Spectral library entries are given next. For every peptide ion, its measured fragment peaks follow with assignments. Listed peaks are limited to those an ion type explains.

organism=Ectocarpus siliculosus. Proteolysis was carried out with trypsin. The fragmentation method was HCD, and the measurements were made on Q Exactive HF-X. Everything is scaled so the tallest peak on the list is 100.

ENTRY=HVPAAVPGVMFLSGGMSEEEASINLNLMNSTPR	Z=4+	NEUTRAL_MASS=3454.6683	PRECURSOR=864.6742
Ion m/z|rel_int %|Ion
237.135|47|b2
246.091|16|internal MN
254.150|21|internal VPG
272.172|38|y2
339.205|20|internal VPAA
359.174|26|internal NLM
373.217|26|y3
414.739|34|b9(2+)
460.249|19|y4
476.264|19|b5
480.264|25|b10(2+)
553.793|17|b11(2+)
574.294|42|y5
575.331|100|b6
705.333|49|y6
729.408|30|b8
818.422|28|y7
828.476|56|b9
932.465|70|y8
959.516|68|b10
1028.526|29|y9-NH3
1045.552|35|y9
1106.581|51|b11
1141.587|34|y10-H2O
1142.567|33|y10-NH3
1159.590|92|y10
1272.689|25|y11
1359.714|34|y12
1430.745|24|y13
Estimated probability: 99%

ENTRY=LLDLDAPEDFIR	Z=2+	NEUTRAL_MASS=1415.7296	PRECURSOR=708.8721
Ion m/z|rel_int %|Ion
102.055|9|immonium E
120.081|37|immonium F
159.076|9|internal DA-CO
175.119|25|y1
187.071|19|internal DA
199.181|100|a2
201.123|27|internal LD-CO
227.175|42|b2
229.118|25|internal LD
300.156|12|internal LDA
342.202|67|b3
344.145|14|internal DLD
388.699|5|y6(2+)
415.181|10|internal DLDA
435.272|17|y3
457.228|7|internal LDLD
550.300|9|y4
776.393|69|y6
847.430|58|y7
962.456|51|y8
1075.541|23|y9
1190.567|55|y10
Estimated probability: 99%

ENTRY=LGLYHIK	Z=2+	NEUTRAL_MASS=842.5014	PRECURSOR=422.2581
Ion m/z|rel_int %|Ion
84.082|11|immonium K-NH3
86.097|100|immonium L/I
110.072|11|immonium H
129.103|12|y1-H2O
130.087|7|y1-NH3
136.076|8|immonium Y
143.118|9|a2
147.113|12|y1
171.113|9|b2
223.155|3|internal HI-CO
251.151|6|internal HI
260.197|5|y2
301.129|6|internal YH
337.204|3|y5(2+)
365.719|2|y6(2+)
397.258|7|y3
414.215|6|internal LYH
471.236|9|internal GLYH
556.325|3|a5
560.320|7|y4
584.316|5|b5
673.407|2|y5
730.427|7|y6
Estimated probability: 99%

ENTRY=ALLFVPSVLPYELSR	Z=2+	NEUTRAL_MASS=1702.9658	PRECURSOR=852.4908
Ion m/z|rel_int %|Ion
120.081|18|immonium F
136.076|8|immonium Y
157.134|7|a2
175.119|7|y1
183.150|4|internal LP-CO
185.092|3|internal PS
185.128|19|b2
201.122|4|internal LS
211.144|4|internal LP
213.160|3|internal VL
219.149|4|internal FV-CO
233.165|5|internal LF-CO
247.144|2|internal FV
261.160|11|internal LF
266.151|2|internal VPS-H2O
284.161|4|internal VPS
298.212|40|b3
360.228|5|internal LFV
374.246|3|internal LLF
417.286|10|a4
445.285|13|b4
516.353|4|a5
544.348|3|b5
580.820|3|y10(2+)
764.392|10|y6
877.478|7|y7
1063.573|4|y9
1143.611|3|y10-NH3
1160.630|100|y10
1259.703|8|y11
1406.775|5|y12
Estimated probability: 99%